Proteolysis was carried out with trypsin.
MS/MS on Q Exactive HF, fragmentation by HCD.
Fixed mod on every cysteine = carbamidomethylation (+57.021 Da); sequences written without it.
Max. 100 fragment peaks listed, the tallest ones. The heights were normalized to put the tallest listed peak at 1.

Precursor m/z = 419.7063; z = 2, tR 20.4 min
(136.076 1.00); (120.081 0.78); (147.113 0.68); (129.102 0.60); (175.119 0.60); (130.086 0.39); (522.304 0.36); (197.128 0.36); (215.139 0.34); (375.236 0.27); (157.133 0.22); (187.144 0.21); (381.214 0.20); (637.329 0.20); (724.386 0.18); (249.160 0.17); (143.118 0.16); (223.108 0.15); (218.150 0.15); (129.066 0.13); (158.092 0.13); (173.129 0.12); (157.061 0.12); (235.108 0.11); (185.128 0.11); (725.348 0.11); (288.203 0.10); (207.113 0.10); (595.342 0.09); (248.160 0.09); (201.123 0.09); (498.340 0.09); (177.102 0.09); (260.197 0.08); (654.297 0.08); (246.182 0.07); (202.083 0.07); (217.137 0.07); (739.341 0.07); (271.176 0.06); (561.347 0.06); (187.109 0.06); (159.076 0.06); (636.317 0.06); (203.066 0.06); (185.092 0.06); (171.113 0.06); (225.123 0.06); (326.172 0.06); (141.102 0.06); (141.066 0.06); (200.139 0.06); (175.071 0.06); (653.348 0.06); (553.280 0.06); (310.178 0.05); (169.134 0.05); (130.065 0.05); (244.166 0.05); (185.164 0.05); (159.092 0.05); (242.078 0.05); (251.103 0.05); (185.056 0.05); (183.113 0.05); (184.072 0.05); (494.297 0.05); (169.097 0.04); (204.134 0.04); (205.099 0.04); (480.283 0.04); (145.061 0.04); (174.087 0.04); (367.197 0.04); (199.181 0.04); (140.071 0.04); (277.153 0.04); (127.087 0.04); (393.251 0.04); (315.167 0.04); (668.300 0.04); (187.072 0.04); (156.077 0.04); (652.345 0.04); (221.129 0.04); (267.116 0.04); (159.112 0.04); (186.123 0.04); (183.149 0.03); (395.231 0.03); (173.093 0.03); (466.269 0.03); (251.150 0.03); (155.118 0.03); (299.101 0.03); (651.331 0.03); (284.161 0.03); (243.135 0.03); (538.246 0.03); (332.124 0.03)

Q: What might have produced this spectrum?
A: VADWGYK
Reliability: confident, 99%

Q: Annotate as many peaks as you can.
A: y1-18 129.10, y1-17 130.09, imm. Y 136.08, a2 143.12, y1 147.11, imm. W 159.09, b2 171.11, y2 310.18, y3 367.20, y4 553.28, y5 668.30, y6 739.34